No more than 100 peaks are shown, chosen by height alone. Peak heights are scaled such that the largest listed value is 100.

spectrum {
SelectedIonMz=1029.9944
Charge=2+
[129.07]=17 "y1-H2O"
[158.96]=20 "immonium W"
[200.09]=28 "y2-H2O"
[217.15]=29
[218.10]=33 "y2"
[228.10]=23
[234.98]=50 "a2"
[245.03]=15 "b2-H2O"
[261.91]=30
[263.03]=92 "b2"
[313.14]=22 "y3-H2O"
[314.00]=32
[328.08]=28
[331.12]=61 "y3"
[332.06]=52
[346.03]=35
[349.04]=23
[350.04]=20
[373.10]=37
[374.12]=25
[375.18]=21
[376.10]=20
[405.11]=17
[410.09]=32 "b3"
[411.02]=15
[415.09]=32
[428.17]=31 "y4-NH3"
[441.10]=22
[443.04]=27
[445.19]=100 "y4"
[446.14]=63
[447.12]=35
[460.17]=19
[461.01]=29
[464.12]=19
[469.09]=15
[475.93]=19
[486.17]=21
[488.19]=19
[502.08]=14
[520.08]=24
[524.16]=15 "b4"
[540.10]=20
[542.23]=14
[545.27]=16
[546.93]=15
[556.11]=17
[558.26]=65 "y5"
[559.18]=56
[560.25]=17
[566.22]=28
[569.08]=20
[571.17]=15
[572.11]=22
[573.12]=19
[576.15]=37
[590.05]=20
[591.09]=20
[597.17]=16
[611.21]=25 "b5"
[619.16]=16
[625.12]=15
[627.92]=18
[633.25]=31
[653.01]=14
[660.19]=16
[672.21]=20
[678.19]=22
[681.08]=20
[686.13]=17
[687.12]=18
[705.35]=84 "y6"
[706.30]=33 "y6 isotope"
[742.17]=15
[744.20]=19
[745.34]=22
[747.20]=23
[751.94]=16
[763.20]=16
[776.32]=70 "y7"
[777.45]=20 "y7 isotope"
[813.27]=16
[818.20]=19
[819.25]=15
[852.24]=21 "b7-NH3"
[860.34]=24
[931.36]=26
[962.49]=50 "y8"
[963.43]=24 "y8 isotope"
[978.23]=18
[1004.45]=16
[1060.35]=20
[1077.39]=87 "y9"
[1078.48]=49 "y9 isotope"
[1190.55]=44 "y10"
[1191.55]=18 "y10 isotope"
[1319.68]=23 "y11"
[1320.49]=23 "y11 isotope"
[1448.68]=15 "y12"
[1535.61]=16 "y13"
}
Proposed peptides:
#1 FDFNSEEIDWAFINLAK - 0.99
Formula: C97H135N21O29 | Mass error: +0.4 ppm | Cleavages seen: 14 of 16 | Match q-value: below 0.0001

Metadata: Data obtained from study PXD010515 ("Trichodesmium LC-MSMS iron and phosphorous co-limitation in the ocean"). The sample was sourced from Trichodesmium erythraeum IMS101. The proteins underwent trypsin digestion. Instrument = Orbitrap Fusion. Fragment masses are of low resolution, good to about 0.5 m/z.